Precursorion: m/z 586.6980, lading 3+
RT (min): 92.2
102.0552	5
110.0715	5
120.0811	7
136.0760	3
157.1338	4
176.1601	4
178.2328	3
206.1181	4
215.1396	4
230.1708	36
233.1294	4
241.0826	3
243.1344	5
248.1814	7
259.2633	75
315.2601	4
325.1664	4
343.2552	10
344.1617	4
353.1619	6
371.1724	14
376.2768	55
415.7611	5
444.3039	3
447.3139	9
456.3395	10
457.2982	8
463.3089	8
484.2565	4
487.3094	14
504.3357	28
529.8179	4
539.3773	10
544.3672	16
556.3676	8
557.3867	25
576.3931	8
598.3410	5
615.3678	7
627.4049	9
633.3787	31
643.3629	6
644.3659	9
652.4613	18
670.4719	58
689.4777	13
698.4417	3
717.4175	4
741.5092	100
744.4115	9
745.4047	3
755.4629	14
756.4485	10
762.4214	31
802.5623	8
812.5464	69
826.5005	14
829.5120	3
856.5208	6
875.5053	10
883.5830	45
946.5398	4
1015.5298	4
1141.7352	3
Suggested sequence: (+229.16)-IITLAAALEEQK(+229.16) (prob. 99%)
Formula: C74[13C]8H142N16[15N]2O23 | Monoisotopic mass: 1757.0704 Da | Bonds covered: 11 of 11 | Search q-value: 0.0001 | Taxon: Bacillus subtilis | Observed mass: 1757.072 Da
Annotation:
| m/z | ion |
|---|---|
| 102.0552 | E immonium |
| 215.1396 | internal IT |
| 230.1708 | whole tag |
| 243.1344 | internal LE |
| 315.2601 | a1 |
| 343.2552 | b1 |
| 376.2768 | y1 |
| 456.3395 | b2 |
| 487.3094 | y2-17 |
| 504.3357 | y2 |
| 539.3773 | b3-18 |
| 557.3867 | b3 |
| 615.3678 | y3-18 |
| 633.3787 | y3 |
| 643.3629 | y10-17^2 |
| 652.4613 | b4-18 |
| 670.4719 | b4 |
| 741.5092 | b5 |
| 744.4115 | y4-18 |
| 762.4214 | y4 |
| 812.5464 | b6 |
| 875.5053 | y5 |
| 883.5830 | b7 |
| 946.5398 | y6 |

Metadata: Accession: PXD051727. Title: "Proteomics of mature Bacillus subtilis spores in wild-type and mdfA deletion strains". The specimen is from Bacillus subtilis PY79. Recorded for this sample: strain: PY79; material: mature spores; extract: high pH reversed-phase peptide fraction; fraction: 5. Digestion of the proteins employed trypsin. Spectrometer: Orbitrap Fusion.